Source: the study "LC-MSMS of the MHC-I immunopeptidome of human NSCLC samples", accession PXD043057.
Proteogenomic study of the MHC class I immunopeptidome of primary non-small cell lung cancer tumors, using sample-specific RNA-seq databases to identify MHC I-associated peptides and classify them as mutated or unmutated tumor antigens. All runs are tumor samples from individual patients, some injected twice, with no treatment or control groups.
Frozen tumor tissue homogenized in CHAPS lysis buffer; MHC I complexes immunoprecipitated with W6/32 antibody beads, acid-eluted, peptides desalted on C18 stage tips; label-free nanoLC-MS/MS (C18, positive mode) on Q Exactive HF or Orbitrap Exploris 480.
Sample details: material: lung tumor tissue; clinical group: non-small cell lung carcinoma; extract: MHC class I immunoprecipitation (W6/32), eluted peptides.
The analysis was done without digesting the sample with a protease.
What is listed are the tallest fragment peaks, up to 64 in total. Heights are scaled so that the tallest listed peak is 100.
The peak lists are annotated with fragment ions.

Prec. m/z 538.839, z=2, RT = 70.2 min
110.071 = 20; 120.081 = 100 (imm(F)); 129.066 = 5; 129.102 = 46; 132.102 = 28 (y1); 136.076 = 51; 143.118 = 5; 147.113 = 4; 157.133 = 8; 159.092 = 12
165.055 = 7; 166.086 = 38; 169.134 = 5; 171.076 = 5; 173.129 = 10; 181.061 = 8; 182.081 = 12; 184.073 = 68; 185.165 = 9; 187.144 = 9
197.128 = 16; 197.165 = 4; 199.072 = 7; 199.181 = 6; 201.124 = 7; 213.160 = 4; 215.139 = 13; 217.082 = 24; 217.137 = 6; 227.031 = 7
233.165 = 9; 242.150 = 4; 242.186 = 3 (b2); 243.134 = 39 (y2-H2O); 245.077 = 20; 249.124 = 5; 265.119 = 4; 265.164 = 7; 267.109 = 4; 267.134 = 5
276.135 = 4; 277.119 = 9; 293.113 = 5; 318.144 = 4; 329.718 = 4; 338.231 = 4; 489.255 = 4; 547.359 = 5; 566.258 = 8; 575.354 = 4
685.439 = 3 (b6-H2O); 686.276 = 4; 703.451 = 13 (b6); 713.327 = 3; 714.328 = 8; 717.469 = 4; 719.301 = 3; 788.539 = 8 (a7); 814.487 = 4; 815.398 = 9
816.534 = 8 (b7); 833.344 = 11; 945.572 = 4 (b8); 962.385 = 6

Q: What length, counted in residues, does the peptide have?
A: Residues: 9.

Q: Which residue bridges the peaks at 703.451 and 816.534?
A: The two peaks differ by 113.083; this matches leucine or isoleucine (L/I), residue mass 113.084.

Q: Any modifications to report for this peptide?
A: The answer is no.

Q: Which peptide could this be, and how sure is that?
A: KLKFSVLEL
Reliability: high, 95%

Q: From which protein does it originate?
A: Protein furry homolog (FRY, Q5TBA9), residues 2771 to 2779.

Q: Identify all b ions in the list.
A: b2, b6, b7 and b8.

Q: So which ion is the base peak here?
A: m/z 120.081 is imm(F): the immonium ion of phenylalanine.

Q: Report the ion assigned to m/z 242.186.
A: The ion b2 accounts for m/z 242.186: the first 2 residues (KL), charge 1+.